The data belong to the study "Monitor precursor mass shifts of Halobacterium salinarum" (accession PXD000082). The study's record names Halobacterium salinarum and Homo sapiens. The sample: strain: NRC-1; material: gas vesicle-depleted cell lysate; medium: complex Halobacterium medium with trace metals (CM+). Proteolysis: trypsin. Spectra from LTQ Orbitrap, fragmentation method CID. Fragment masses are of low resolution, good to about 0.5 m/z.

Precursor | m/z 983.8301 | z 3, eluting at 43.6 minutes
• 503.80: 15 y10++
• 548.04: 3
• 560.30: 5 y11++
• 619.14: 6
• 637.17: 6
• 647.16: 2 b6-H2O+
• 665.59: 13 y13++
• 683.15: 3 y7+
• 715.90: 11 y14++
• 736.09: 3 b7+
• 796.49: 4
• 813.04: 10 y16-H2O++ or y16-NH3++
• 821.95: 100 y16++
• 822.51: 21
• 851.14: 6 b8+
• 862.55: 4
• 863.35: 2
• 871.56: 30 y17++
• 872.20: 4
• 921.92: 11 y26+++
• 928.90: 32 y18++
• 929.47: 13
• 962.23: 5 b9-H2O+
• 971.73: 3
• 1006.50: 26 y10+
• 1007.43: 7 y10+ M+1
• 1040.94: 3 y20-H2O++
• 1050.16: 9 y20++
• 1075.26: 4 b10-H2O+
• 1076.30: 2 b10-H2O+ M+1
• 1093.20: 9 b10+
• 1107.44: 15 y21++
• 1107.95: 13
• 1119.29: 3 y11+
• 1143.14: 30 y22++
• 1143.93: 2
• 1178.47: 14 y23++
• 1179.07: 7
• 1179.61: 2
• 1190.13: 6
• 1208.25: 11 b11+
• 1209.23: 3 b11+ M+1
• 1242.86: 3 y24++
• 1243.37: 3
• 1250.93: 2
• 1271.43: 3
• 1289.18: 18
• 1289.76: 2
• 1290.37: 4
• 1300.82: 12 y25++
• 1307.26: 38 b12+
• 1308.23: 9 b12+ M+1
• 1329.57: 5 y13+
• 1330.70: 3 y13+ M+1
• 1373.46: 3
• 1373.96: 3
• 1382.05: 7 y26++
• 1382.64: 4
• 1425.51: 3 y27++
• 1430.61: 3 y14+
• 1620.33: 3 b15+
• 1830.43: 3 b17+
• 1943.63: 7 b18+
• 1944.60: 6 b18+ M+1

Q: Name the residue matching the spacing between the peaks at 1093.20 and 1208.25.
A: The gap is 115.05, which matches aspartate (D), residue mass 115.03.

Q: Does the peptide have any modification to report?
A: No modifications to list.

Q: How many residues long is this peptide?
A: A total of 28 residues.

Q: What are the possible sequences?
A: VSYDEAADELDVPDTPIIPIIHGDGIGK (confident, 99%)

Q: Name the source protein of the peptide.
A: isocitrate dehydrogenase (NADP(+)) (icd, Q9HNZ7, Halobacterium salinarum), residues 15 to 42.